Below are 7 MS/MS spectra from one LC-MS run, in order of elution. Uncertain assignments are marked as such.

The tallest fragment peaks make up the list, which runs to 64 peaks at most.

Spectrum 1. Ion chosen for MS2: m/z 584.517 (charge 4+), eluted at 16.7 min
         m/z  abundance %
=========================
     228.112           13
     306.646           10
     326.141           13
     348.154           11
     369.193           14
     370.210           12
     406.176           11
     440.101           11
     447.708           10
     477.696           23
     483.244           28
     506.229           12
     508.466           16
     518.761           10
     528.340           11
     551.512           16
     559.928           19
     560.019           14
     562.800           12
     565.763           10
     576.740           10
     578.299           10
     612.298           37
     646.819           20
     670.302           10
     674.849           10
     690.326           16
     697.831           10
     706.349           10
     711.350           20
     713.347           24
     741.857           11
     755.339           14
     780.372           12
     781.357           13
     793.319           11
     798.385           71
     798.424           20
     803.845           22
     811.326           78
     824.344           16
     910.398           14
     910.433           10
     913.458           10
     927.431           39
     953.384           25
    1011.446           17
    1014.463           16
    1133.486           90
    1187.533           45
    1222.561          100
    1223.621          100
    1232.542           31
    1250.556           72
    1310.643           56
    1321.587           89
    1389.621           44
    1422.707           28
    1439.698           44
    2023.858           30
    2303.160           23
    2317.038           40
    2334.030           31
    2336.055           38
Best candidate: RNS[Phospho]RTEEPTVASESVENGHR, probability 70% or RNSRT[Phospho]EEPTVASESVENGHR, probability 25%
Same sequence; the site is what is uncertain.
Source protein: Nuclear receptor coactivator 6 (NCOA6, Q14686)
Organism: Homo sapiens
Measured neutral mass: 2334.039 Da
Explained peaks, taking the likeliest candidate: 306.646: y5++, 348.154: b5++, 483.244: y4, 560.019: prec-H3PO4++++, 711.350: y6, 780.372: y7-H2O, 781.357: y7-NH3, 798.385: y7, 803.845: b14-H2O++, 824.344: b6, 910.398: y8-NH3, 927.431: y8, 953.384: b7, 1014.463: y9, 1133.486: b9-H2O, 1222.561: a10, 1223.621: b11-H3PO4, 1232.542: b10-H2O, 1250.556: b10, 1310.643: b12-H3PO4, 1321.587: b11, 1439.698: b13-H3PO4, 2023.858: b18

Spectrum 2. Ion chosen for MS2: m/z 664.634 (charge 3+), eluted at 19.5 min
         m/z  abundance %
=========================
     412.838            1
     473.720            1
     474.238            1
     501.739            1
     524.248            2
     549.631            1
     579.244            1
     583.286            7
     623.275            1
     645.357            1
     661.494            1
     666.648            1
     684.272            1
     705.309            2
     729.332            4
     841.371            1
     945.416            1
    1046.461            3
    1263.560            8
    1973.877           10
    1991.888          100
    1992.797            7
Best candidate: REPAEPHETSEPTY[Phospho]LR, probability 85% or REPAEPHETSEPT[Phospho]YLR, probability 5%
Same sequence; the site is what is uncertain.
Bonds covered: 4 of 15
Source protein: Methylcytosine dioxygenase TET2 (TET2, Q6N021)
Organism: Homo sapiens
Measured neutral mass: 1990.880 Da
Explained peaks, taking the likeliest candidate: 473.720: b8++, 524.248: b9++, 579.244: y9-H2O++, 583.286: b5, 623.275: b11-H2O++, 705.309: y11++, 729.332: y5, 945.416: y7, 1046.461: y8, 1263.560: b11, 1991.888: prec

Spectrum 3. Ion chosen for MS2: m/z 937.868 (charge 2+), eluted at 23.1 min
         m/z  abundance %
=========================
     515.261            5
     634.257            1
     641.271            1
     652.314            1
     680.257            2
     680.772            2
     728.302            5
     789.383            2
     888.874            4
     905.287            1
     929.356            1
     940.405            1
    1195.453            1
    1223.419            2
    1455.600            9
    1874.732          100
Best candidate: DWQSYY[Phospho]YHHPQDR, probability 70% or DWQSYYY[Phospho]HHPQDR, probability 10% or other, probability 20%
Same sequence; the site is what is uncertain.
Source protein: Heterogeneous nuclear ribonucleoprotein U-like protein 2 (HNRNPUL2, Q1KMD3)
Organism: Homo sapiens
Measured neutral mass: 1873.721 Da
Explained peaks, taking the likeliest candidate: 515.261: y4, 652.314: y5, 680.257: b5, 789.383: y6, 888.874: prec-H3PO4++, 905.287: b6-H2O, 929.356: prec-NH3++, 1195.453: y8, 1223.419: b8, 1874.732: prec

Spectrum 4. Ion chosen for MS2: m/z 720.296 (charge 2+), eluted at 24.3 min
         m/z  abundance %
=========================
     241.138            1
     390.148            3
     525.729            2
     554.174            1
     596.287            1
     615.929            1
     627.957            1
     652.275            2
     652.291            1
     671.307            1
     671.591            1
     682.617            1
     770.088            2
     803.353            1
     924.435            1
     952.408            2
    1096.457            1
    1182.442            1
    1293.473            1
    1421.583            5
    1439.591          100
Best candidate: KESY[Phospho]SIYVY[Phospho]K, probability 60% or KESYS[Phospho]IYVY[Phospho]K, probability 10% or KESY[Phospho]SIY[Phospho]VYK, probability 5% or KES[Phospho]YSIYVY[Phospho]K, probability 5% or other, probability 20%
Same sequence; the site is what is uncertain.
Measured neutral mass: 1438.577 Da
Explained peaks, taking the likeliest candidate: 390.148: y2, 525.729: b8++, 652.275: y4, 671.307: prec-H3PO4++, 1182.442: y8, 1293.473: b9, 1439.591: prec

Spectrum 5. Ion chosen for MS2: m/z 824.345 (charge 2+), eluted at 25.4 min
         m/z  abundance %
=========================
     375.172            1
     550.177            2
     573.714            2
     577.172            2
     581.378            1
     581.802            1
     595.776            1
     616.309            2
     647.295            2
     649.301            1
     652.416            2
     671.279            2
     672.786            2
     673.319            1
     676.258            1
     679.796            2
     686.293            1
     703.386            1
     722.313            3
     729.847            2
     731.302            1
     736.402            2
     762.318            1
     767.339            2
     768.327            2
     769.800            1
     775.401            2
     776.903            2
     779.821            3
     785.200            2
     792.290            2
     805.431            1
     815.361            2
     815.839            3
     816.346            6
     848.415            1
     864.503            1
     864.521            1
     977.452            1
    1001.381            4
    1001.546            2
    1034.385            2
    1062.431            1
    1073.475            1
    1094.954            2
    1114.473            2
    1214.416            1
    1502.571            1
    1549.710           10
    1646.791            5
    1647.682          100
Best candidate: RPLLTAPDHC[Carbamidomethyl]S[Phospho]DDA, probability 90%
Bonds covered: 6 of 13
Source protein: RNA exonuclease 4 (REXO4, Q9GZR2)
Organism: Homo sapiens
Measured neutral mass: 1646.675 Da
Explained peaks: 581.378: b5, 652.416: b6, 673.319: b12-H3PO4++, 722.313: b12++, 779.821: b13++, 815.839: prec-NH3++, 816.346: prec-NH3++ 13C, 864.503: b8, 1001.546: b9, 1647.682: prec

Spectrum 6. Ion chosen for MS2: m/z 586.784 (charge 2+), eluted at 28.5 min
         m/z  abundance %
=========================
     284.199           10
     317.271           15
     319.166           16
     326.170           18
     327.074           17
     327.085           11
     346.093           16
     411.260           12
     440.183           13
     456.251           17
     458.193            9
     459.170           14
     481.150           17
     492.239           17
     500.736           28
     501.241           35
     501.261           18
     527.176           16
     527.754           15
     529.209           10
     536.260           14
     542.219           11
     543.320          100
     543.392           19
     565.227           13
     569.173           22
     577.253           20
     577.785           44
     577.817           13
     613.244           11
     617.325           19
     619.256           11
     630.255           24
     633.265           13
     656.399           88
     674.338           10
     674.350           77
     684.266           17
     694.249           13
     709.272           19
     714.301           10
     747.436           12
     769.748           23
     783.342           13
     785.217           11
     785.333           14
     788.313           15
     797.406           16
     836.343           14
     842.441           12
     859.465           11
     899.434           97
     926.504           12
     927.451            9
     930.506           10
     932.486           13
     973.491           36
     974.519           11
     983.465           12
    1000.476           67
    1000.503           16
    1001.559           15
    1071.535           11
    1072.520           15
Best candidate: TATY[Phospho]LPEVAK, probability 98%
Bonds covered: 5 of 9
Measured neutral mass: 1171.553 Da
Explained peaks: 326.170: internal PEV, 529.209: internal ATY[Phospho]L, 536.260: y9++, 543.320: y5, 577.785: prec-H2O++, 630.255: b5, 656.399: y6, 899.434: y7, 1000.476: y8

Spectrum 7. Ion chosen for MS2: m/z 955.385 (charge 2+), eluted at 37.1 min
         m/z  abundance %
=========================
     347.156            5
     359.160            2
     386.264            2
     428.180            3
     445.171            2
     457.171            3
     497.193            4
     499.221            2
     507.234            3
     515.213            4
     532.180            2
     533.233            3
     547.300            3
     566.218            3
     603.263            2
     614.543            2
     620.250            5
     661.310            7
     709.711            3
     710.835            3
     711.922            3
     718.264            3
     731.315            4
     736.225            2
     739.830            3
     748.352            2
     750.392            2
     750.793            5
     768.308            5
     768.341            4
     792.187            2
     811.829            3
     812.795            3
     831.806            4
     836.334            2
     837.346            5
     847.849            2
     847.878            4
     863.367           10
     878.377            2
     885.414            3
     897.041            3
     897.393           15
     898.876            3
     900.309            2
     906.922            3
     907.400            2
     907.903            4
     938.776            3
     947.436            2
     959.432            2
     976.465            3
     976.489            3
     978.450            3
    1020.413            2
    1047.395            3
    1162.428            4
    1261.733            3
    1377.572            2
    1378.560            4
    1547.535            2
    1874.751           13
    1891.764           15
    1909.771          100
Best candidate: TDASSASS[Phospho]FLDSDELER, probability 90% or TDASSAS[Phospho]SFLDSDELER, probability 5%
Same sequence; the site is what is uncertain.
Bonds covered: 8 of 16
Source protein: RNA-binding protein 39 (RBM39, Q14498)
Organism: Homo sapiens
Measured neutral mass: 1908.755 Da
Explained peaks, taking the likeliest candidate: 515.213: b6-H2O, 620.250: b7, 661.310: y5, 731.315: y6-NH3, 748.352: y6, 768.308: y13++, 811.829: y14++, 836.334: b9-H3PO4, 863.367: y7, 959.432: y8-NH3, 976.465: y8, 1047.395: b10, 1162.428: b11, 1377.572: y11, 1909.771: prec

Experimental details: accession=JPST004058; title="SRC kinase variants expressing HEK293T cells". Biological source: Homo sapiens. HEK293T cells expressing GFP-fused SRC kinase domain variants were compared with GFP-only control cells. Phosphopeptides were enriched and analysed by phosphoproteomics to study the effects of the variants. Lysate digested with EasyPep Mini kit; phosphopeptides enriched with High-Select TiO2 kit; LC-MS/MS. Peptides were produced with trypsin as the protease.